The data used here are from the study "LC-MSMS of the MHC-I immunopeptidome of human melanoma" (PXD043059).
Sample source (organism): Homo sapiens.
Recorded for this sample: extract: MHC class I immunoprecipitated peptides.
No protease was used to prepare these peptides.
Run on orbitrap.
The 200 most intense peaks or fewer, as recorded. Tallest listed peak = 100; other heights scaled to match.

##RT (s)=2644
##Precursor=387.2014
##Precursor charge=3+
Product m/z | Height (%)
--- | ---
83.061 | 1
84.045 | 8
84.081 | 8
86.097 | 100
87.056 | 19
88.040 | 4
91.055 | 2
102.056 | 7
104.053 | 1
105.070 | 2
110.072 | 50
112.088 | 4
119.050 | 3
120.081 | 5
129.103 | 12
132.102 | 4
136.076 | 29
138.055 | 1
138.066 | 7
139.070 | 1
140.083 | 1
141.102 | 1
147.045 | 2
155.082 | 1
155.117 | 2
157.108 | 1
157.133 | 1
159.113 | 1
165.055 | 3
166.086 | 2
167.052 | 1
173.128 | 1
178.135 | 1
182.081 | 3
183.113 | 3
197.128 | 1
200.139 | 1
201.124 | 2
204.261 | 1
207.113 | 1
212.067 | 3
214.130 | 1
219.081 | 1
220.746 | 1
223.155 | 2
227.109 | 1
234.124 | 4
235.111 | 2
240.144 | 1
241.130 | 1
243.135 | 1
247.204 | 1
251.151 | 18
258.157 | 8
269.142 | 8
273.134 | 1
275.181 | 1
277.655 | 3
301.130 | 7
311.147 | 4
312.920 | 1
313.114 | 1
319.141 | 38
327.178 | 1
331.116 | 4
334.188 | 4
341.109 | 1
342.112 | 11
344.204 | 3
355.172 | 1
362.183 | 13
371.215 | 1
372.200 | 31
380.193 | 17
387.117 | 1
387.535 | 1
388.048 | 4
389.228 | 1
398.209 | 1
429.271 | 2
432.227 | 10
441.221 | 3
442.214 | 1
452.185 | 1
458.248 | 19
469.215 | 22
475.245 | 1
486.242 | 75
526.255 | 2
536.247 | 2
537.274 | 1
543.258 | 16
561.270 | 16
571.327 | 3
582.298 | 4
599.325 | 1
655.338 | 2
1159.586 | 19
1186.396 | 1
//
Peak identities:
| m/z | ion |
|---|---|
| 84.045 | Imm-E-H2O |
| 86.097 | Imm-L/I |
| 87.056 | Imm-N |
| 102.056 | Imm-E |
| 110.072 | Imm-H |
| 112.088 | Imm-R-NH3 |
| 136.076 | Imm-Y |
| 182.081 | y1 |
| 223.155 | int(LH-CO) |
| 235.111 | b4-NH3²⁺ |
| 240.144 | b2-H2O |
| 241.130 | b2-NH3 |
| 243.135 | int(IE) |
| 251.151 | int(LH) |
| 258.157 | b2 |
| 301.130 | y2-H2O |
| 319.141 | y2 |
| 344.204 | a3 |
| 355.172 | b3-NH3 |
| 362.183 | int(ELH-H2O) |
| 372.200 | b3 |
| 380.193 | int(ELH) |
| 432.227 | y3 |
| 458.248 | a4 |
| 469.215 | b4-NH3 |
| 486.242 | b4 |
| 543.258 | y4-H2O |
| 561.270 | y4 |
| 582.298 | b5-NH3 |
| 599.325 | b5 |
| 1159.586 | precursor |
Possible peptides:
#1 RTNNIELHY (very strong, 99%)
Modified residues: none
Matched intensity: 78%
Bonds covered: 7 of 8
Protein match: Integrator complex subunit 13 (INTS13, Q9NVM9)
Residues: 322-330
Organism: Homo sapiens
Measured neutral mass: 1158.582 Da
Residues whose order the peaks leave open: R1-T2